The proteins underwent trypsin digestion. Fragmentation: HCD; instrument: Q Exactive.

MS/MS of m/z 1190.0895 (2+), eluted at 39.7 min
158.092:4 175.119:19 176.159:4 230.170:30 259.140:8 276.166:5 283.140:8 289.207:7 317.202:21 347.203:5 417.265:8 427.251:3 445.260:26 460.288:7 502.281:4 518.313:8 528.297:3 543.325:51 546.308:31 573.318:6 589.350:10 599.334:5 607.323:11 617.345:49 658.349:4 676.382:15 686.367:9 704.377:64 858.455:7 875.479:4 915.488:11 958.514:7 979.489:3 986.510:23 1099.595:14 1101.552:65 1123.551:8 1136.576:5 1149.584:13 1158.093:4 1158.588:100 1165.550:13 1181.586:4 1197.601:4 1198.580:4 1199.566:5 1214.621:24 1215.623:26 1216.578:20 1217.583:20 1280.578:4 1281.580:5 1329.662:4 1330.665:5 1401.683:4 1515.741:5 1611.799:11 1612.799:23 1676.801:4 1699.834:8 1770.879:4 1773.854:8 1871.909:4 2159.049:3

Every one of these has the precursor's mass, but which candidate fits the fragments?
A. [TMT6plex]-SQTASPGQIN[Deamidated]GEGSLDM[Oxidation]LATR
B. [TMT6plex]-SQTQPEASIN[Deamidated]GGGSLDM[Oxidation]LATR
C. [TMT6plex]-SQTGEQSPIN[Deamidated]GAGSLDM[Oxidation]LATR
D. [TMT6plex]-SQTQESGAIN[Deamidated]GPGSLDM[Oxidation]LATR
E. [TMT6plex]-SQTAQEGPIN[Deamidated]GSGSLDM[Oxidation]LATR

Choice A ([TMT6plex]-SQTASPGQIN[Deamidated]GEGSLDM[Oxidation]LATR). A count of matched b and y ions gives 17 for A, 9 for B, 10 for C, 9 for D and 11 for E.

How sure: confident
Matched peaks: 158.092 y1-NH3 | 175.119 y1 | 230.170 whole tag | 259.140 y2-NH3 | 276.166 y2 | 283.140 PGQ internal | 289.207 a1 | 317.202 b1 | 347.203 y3 | 417.265 a2 | 427.251 b2-H2O | 445.260 b2 | 460.288 y4 | 518.313 a3 | 528.297 b3-H2O | 543.325 y5-CH4SO | 546.308 b3 | 589.350 a4 | 599.334 b4-H2O | 607.323 y5 | 617.345 b4 | 658.349 y6-CH4SO | 676.382 a5 | 686.367 b5-H2O | 704.377 b5 | 858.455 b7 | 915.488 y9-CH4SO | 958.514 a8 | 979.489 y9 | 986.510 b8 | 1099.595 b9 | 1101.552 y11-CH4SO | 1158.093 p-CH4SO 2+ | 1165.550 y11 | 1197.601 b10-NH3 | 1214.621 b10 | 1215.623 b10 iso1 | 1216.578 y12-CH4SO | 1217.583 y12-CH4SO iso1 | 1280.578 y12 | 1281.580 y12 iso1 | 1329.662 y13-CH4SO | 1330.665 y13-CH4SO iso1 | 1611.799 y16-CH4SO